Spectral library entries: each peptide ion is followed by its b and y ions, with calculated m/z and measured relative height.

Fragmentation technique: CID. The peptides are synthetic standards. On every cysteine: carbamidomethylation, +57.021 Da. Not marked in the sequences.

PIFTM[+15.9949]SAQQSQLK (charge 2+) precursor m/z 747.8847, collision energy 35
211.144 2 b2+
260.197 10 y2+
358.213 20 b3+
366.206 1 y6++
388.255 11 y3+
445.241 1 y8++
459.260 13 b4+
475.287 49 y4+
518.758 11 y9++
569.282 8 y10++
603.346 35 y5+
606.296 20 b5+
642.816 80 y11++
693.328 11 b6+
699.358 8 y12++
731.405 44 y6+
764.365 9 b7+
802.442 38 y7+
889.474 100 y8+
892.423 24 b8+
1020.482 29 b9+
1036.509 46 y9+
1107.514 9 b10+
1137.557 75 y10+
1235.573 15 b11+
1284.625 82 y11+
1348.657 23 b12+
1397.709 2 y12+

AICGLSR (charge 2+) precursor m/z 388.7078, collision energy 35
175.119 3 y1+
185.128 26 b2+
262.151 7 y2+
296.647 60 y5++
345.159 25 b3+
353.189 4 y6++
375.235 3 y3+
402.181 1 b4+
432.257 34 y4+
515.265 4 b5+
592.287 100 y5+
602.297 1 b6+
705.371 1 y6+

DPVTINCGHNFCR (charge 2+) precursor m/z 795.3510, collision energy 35
312.155 4 b3+
335.150 3 y2+
413.203 4 b4+
475.690 1 y7++
482.218 7 y3+
526.287 2 b5+
532.711 4 y8++
589.253 3 y9++
596.261 14 y4+
628.280 1 b11++
639.777 33 y10++
640.330 33 b6+
689.311 12 y11++
708.295 1 b12++
733.320 8 y5+
737.838 100 y12++
790.341 5 y6+
800.361 1 b7+
857.382 1 b8+
950.372 12 y7+
994.441 7 b9+
1064.415 37 y8+
1108.484 4 b10+
1177.499 14 y9+
1255.552 3 b11+
1278.547 18 y10+
1377.615 2 y11+
1415.583 3 b12+

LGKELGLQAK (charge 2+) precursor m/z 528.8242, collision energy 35
171.113 2 b2+
218.150 10 y2+
271.171 1 b5++
299.208 14 b3+
315.203 2 y6++
346.208 9 y3+
356.224 1 b7++
420.253 4 b8++
428.250 49 b4+
443.771 100 y8++
459.293 9 y4+
472.282 85 y9++
516.314 74 y5+
541.334 30 b5+
598.356 7 b6+
629.398 81 y6+
711.440 14 b7+
758.441 96 y7+
839.499 14 b8+
886.536 4 y8+
910.536 17 b9+
943.557 7 y9+

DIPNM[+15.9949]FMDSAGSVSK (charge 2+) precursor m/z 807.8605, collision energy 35
229.118 1 b2+
234.145 1 y2+
318.172 1 y7++
326.171 1 b3+
333.213 1 y3+
420.245 1 y4+
440.214 1 b4+
441.205 1 y9++
477.267 1 y5+
548.304 1 y6+
587.249 1 b5+
588.257 1 y11++
635.336 1 y7+
645.279 1 y12++
693.805 100 y13++
734.318 2 b6+
750.347 2 y14++
750.363 2 y8+
865.358 1 b7+
881.403 1 y9+
980.385 1 b8+
1028.472 2 y10+
1067.417 1 b9+
1138.454 1 b10+
1175.507 1 y11+
1195.476 1 b11+
1282.508 1 b12+
1289.550 1 y12+
1381.576 1 b13+
1386.603 2 y13+
1468.608 1 b14+

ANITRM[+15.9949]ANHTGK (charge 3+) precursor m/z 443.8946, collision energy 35
147.113 1 y1+
153.095 1 y3++
186.087 17 b2+
204.134 1 y2+
221.624 1 y4++
278.646 1 y5++
278.664 1 b5++
299.171 4 b3+
305.182 4 y3+
314.164 2 y6++
352.181 1 b6++
387.682 3 y7++
387.700 3 b7++
400.219 3 b4+
442.241 1 y4+
465.732 10 y8++
513.251 4 b9++
516.256 41 y9++
556.284 7 y5+
556.320 7 b5+
563.775 22 b10++
572.798 100 y10++
592.285 11 b11++
627.321 3 y6+
629.820 26 y11++
703.356 1 b6+
774.356 2 y7+
774.393 2 b7+
888.436 1 b8+
930.457 1 y8+

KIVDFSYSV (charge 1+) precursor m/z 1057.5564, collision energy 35
341.255 5 b3+
368.182 1 y3+
455.214 1 y4+
456.282 28 b4+
602.282 2 y5+
603.350 27 b5+
690.382 27 b6+
717.309 3 y6+
816.377 4 y7+
853.445 100 b7+
929.461 2 y8+
940.477 67 b8+

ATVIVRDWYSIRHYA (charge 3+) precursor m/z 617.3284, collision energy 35
173.092 1 b2+
253.118 6 y2+
272.160 4 b3+
330.185 2 y5++
378.224 1 b7++
385.245 6 b4+
390.177 3 y3+
455.233 5 y7++
471.264 6 b8++
484.313 9 b5+
546.278 21 y4+
548.272 21 y8++
552.795 12 b9++
596.311 28 b10++
640.414 2 b6+
659.362 7 y5+
683.836 7 y10++
730.904 14 b12++
733.370 43 y11++
746.394 21 y6+
755.441 25 b7+
789.912 94 y12++
799.434 79 b13++
839.447 100 y13++
880.965 11 b14++
889.970 9 y14++
909.458 6 y7+
941.520 7 b8+
1095.537 2 y8+
1104.584 3 b9+
1191.616 1 b10+
1210.564 1 y9+

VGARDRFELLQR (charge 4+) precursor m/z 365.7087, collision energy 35
152.092 1 y2++
157.097 1 b2+
175.119 2 y1+
192.621 1 b4++
208.634 1 y3++
219.126 1 b6+++
228.134 1 b3+
250.135 1 b5++
265.176 1 y4++
268.149 1 b7+++
303.178 15 y2+
311.163 2 b8+++
321.191 1 y7+++
348.858 3 b9+++
359.533 4 y8+++
384.235 1 b4+
386.552 1 b10+++
401.720 1 b7++
411.567 1 y9+++
416.262 4 y3+
429.239 1 b11+++
435.246 5 y10+++
454.253 100 y11+++
466.241 6 b8++
481.283 1 y7++
499.262 1 b5+
522.783 22 b9++
579.325 1 b10++
616.847 1 y9++
643.354 1 b11++
652.365 1 y10++
658.388 1 y5+
680.876 1 y11++

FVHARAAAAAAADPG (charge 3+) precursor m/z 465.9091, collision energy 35
173.092 22 y2+
228.124 1 b4++
247.144 1 b2+
288.119 3 y3+
306.174 1 b5++
359.156 1 y4+
377.211 4 b7++
384.203 1 b3+
412.730 2 b8++
430.193 3 y5+
448.248 4 b9++
455.240 1 b4+
471.244 1 y11++
483.767 4 b10++
501.230 1 y6+
519.286 5 b11++
554.804 9 b12++
572.267 1 y7+
575.292 1 y13++
611.341 1 b5+
612.318 100 b13++
624.826 1 y14++
643.305 1 y8+
660.844 2 b14++
682.378 1 b6+
714.342 1 y9+
753.415 7 b7+
785.379 1 y10+
824.453 1 b8+
895.490 1 b9+
966.527 1 b10+

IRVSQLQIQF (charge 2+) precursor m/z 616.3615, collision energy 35
270.192 2 b2+
292.679 1 b5++
294.145 8 y2+
349.221 3 b6++
369.261 1 b3+
407.229 7 y3+
413.251 8 b7++
456.293 4 b4+
469.793 12 b8++
533.822 100 b9++
535.287 7 y4+
584.352 9 b5+
648.372 3 y5+
697.436 10 b6+
776.430 1 y6+
825.494 23 b7+
863.462 3 y7+
938.578 26 b8+
962.531 2 y8+
1066.637 47 b9+
1118.632 1 y9+

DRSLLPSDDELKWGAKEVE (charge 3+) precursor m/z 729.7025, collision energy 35
247.129 5 y2+
272.135 1 b2+
288.155 2 y5++
293.171 1 b5++
359.167 5 b3+
376.171 3 y3+
385.214 1 b7++
409.706 3 y7++
472.251 11 b4+
473.753 9 y8++
500.241 8 b9++
504.266 12 y4+
530.295 19 y9++
564.762 8 b10++
575.304 9 y5+
585.336 100 b5+
594.817 14 y10++
621.304 9 b11++
632.325 30 y6+
652.330 35 y11++
682.388 16 b6+
685.352 23 b12++
753.360 6 y13++
769.420 19 b7+
778.391 34 b13++
801.886 23 y14++
806.902 20 b14++
818.404 66 y7+
858.428 18 y15++
884.447 33 b8+
906.468 59 b16++
914.970 10 y16++
946.499 20 y8+
958.486 11 y17++
970.989 46 b17++
999.474 31 b9+
1020.523 62 b18++
1036.537 14 y18++
1059.583 5 y9+
1128.517 36 b10+
1188.626 1 y10+
1241.601 38 b11+
1303.653 1 y11+
1369.696 5 b12+
1602.765 1 y14+

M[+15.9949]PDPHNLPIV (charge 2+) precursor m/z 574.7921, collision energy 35
231.170 2 y2+
245.095 3 b2+
297.621 1 b5++
328.223 45 y3+
354.642 1 b6++
360.122 8 b3+
395.235 1 y7++
411.184 17 b7++
441.307 5 y4+
452.748 1 y8++
457.175 77 b4+
459.711 49 b8++
501.274 2 y9++
516.253 100 b9++
555.350 2 y5+
594.234 3 b5+
692.409 1 y6+
708.277 3 b6+
789.462 9 y7+
821.361 59 b7+
904.489 3 y8+
918.414 1 b8+
1001.541 1 y9+
1031.498 4 b9+

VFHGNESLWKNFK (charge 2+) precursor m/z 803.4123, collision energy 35
247.144 1 b2+
294.181 3 y2+
384.203 9 b3+
386.175 1 b7++
408.224 10 y3+
418.245 1 y6++
441.224 2 b4+
526.282 1 y8++
536.319 8 y4+
555.267 3 b5+
583.304 1 y9++
599.804 1 b10++
611.814 6 y10++
656.825 6 b11++
680.344 100 y11++
684.310 10 b6+
722.398 11 y5+
730.359 16 b12++
753.878 12 y12++
771.342 8 b7+
835.482 3 y6+
884.426 8 b8+
922.515 12 y7+
1051.557 5 y8+
1070.505 17 b9+
1165.600 8 y9+
1198.600 10 b10+
1222.621 30 y10+
1312.643 2 b11+
1359.680 4 y11+
1459.712 2 b12+
1506.749 1 y12+